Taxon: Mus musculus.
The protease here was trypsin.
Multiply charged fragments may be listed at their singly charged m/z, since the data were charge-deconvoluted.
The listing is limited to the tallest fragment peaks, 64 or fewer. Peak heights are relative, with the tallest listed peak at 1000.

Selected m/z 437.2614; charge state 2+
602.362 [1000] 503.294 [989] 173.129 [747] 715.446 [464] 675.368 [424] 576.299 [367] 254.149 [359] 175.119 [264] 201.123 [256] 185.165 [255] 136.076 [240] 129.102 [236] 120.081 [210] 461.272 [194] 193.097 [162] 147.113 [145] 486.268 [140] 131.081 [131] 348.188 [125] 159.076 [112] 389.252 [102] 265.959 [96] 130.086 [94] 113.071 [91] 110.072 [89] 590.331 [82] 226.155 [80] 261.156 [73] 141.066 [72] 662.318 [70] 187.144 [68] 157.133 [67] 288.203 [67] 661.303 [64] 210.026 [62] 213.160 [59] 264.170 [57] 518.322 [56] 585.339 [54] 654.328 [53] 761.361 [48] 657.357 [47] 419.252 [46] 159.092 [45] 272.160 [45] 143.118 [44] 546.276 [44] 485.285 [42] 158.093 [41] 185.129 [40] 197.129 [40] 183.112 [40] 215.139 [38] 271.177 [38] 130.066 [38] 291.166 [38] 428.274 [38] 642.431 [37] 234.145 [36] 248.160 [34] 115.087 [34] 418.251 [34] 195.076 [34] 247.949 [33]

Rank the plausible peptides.
GTLVNTLR
Confidence in the match: 99%

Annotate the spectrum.
| m/z | ion |
|---|---|
| 175.12 | y1 |
| 288.20 | y2 |
| 389.25 | y3 |
| 503.29 | y4 |
| 602.36 | y5 |
| 715.45 | y6 |
| 159.08 | b2 |
| 272.16 | b3 |
| 158.09 | y1-NH3 |
| 271.18 | y2-NH3 |
| 485.29 | y4-H2O |
| 486.27 | y4-NH3 |
| 585.34 | y5-NH3 |
| 141.07 | b2-H2O |
| 254.15 | b3-H2O |
| 131.08 | a2 |
| 185.17 | int(LV-CO) |
| 187.14 | int(TL-CO) |
| 197.13 | int(TL-H2O) |
| 213.16 | int(LV) |
| 215.14 | int(TL) |

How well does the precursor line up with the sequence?
With a calculated m/z of 437.2613, the error comes to +0.3 ppm.